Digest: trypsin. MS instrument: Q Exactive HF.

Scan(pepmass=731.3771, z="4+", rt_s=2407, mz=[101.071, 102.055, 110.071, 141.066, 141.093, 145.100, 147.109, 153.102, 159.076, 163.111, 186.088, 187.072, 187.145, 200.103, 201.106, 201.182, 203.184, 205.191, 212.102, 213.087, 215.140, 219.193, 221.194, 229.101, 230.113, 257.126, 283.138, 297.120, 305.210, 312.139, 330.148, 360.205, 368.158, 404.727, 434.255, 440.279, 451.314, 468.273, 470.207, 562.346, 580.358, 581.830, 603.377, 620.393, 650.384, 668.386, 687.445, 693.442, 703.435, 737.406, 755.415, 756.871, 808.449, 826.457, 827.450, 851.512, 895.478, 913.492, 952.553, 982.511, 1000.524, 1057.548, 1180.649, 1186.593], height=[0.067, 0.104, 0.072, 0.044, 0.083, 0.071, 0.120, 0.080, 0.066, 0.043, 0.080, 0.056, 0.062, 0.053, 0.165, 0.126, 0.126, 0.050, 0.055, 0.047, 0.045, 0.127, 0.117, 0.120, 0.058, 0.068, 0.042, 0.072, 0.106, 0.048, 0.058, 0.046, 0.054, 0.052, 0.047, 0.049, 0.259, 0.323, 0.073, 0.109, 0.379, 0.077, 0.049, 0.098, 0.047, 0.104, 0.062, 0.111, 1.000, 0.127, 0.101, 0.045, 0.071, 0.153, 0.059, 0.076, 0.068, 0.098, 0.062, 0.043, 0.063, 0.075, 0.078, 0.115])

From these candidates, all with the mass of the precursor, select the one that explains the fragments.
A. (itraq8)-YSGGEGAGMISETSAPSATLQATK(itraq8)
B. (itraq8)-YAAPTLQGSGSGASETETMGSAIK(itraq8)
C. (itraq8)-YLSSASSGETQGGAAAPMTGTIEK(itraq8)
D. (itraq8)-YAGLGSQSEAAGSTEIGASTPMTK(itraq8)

C fits best.

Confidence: firm
Matched peaks:
101.071	Imm-Q
102.055	Imm-E
186.088	GGA internal
200.103	GAA internal
305.210	intact tag
312.139	PMT-H2O internal
330.148	PMT internal
440.279	a1
451.314	y1
468.273	b1
562.346	y2-H2O
580.358	y2
581.830	y8-H2O^2
650.384	b3-H2O
668.386	b3
693.442	y3
737.406	b4-H2O
755.415	b4
808.449	b5-H2O
826.457	b5
851.512	y5
895.478	b6-H2O
913.492	b6
952.553	y6
982.511	b7-H2O
1000.524	b7
1057.548	b8
1180.649	y8
1186.593	b9